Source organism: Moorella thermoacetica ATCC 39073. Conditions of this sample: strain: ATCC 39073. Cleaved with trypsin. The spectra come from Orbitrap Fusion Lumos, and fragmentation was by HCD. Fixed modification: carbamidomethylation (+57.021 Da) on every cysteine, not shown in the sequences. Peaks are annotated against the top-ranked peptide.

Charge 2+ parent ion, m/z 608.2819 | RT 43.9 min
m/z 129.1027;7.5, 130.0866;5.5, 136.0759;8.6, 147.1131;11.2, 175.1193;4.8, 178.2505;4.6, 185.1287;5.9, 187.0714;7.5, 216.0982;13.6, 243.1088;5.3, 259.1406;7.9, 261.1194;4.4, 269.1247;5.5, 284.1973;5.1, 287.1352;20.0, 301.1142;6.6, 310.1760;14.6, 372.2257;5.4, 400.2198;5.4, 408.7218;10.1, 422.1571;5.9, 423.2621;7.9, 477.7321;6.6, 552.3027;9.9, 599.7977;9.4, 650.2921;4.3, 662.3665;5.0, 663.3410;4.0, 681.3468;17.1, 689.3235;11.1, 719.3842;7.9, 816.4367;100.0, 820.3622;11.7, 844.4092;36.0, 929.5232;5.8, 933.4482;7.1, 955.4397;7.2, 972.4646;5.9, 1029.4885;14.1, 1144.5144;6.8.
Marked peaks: y1-H2O = 129.1027 | y1-NH3 = 130.0866 | immonium Y = 136.0759 | y1 = 147.1131 | b2 = 187.0714 | a3 = 216.0982 | int. N(+0.98)GQ = 301.1142 | y2 = 310.1760 | int. YEE = 422.1571 | y3 = 423.2621 | y7-H2O++ = 477.7321 | y4 = 552.3027 | y5-H2O = 663.3410 | y5 = 681.3468 | y6 = 844.4092 | y7-NH3 = 955.4397 | y7 = 972.4646 | y8 = 1029.4885 | y9 = 1144.5144
Likeliest peptide: AN(+0.98)GQYEELYK, probability 99%
Precursor mass error: +3.1 ppm
Share of listed intensity explained: 44%
Observed mass: 1214.549 Da
Order not fixed by the main ion series: none